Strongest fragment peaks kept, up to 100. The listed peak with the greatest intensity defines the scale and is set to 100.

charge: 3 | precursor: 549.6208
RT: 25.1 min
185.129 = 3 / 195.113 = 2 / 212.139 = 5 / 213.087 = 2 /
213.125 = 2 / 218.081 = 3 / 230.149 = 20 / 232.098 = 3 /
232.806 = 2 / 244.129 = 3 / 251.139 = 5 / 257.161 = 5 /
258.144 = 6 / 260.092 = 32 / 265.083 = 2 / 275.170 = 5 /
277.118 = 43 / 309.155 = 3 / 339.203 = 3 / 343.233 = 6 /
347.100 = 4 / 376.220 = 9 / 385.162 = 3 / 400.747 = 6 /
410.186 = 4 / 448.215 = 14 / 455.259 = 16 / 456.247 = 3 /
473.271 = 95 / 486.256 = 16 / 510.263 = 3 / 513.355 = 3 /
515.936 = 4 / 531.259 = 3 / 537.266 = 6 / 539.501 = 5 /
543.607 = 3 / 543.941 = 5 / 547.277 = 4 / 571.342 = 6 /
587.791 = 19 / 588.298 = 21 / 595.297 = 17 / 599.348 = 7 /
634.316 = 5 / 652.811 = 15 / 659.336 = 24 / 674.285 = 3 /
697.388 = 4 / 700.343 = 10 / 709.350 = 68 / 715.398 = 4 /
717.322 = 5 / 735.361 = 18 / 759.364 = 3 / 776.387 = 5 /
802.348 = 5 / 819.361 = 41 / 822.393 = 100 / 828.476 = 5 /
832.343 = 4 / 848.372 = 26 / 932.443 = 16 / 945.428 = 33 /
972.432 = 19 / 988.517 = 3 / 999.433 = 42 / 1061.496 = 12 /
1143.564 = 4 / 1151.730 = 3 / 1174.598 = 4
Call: TKLDKEIC[Carbamidomethyl]ADPTQK
How sure: 0.99
Chemical formula: C69H119N19O25S; Calculated monoisotopic mass: 1645.8345 Da; Error: +3.7 ppm; Intensity explained: 53%; Protein's organism: Homo sapiens; Precursor neutral mass: 1645.841 Da; Order not shown by the fragments: Q13-K14
Ion assignments: 212.139 [b2-H2O] | 213.087 [internal-DP] | 213.125 [b2-NH3] | 230.149 [b2] | 244.129 [internal-DK] | 257.161 [y2-H2O] | 258.144 [y2-NH3] | 275.170 [y2] | 343.233 [b3] | 347.100 [internal-C[Carbamidomethyl]AD] | 376.220 [y3] | 410.186 [y7²⁺] | 455.259 [y4-H2O] | 456.247 [y4-NH3] | 473.271 [y4] | 486.256 [internal-LDKE] | 515.936 [y13³⁺] | 531.259 [internal-KEIC[Carbamidomethyl]] | 543.607 [precursor-H2O³⁺] | 543.941 [precursor-NH3³⁺] | 587.791 [b10²⁺] | 588.298 [y5] | 595.297 [y10²⁺] | 652.811 [y11²⁺] | 659.336 [y6] | 697.388 [b6-H2O] | 700.343 [y12-H2O²⁺] | 709.350 [y12²⁺] | 715.398 [b6] | 802.348 [y7-NH3] | 819.361 [y7] | 828.476 [b7] | 932.443 [y8] | 988.517 [b8] | 1061.496 [y9]

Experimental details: The sample was taken from Homo sapiens. The sample: material: exosomes (extracellular vesicles) from AML blasts; clinical group: acute myeloid leukemia; method: LC-MS/MS, Q Exactive. Proteins were cut into peptides with trypsin. Fragmentation technique: HCD.